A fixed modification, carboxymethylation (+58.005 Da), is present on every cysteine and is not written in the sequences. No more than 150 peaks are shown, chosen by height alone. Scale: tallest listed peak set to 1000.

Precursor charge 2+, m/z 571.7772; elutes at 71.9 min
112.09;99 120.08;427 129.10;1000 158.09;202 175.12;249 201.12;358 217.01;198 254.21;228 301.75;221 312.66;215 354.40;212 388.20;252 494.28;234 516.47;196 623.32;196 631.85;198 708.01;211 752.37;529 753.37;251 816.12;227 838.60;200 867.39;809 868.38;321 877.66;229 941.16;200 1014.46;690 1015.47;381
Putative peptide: KFDEEFTAR
Estimated confidence: secure
Also possible: none
Mods: none; Elemental formula: C51H75N13O17; Calculated mass: 1141.5404 Da; Precursor mass error: -0.5 ppm; Bonds covered: 6 of 8; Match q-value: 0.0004; Species: Homo sapiens
Fragment matches: y1 at 175.12 | y4 at 494.28 | y5 at 623.32 | y6 at 752.37 | y7 at 867.39 | y8 at 1014.46 | y1-17 at 158.09 | immonium R-17 at 112.09 | immonium F at 120.08 | y6 isotope at 753.37 | y8 isotope at 1015.47

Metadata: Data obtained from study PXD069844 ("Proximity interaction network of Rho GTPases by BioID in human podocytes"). Species: Homo sapiens. The sample: material: immortalized podocytes, streptavidin pulldown; treatment: BioID bait Cdc42; genotype: nucleotide-free mutant. The protein sample was treated with trypsin for digestion. Instrument = Orbitrap Fusion.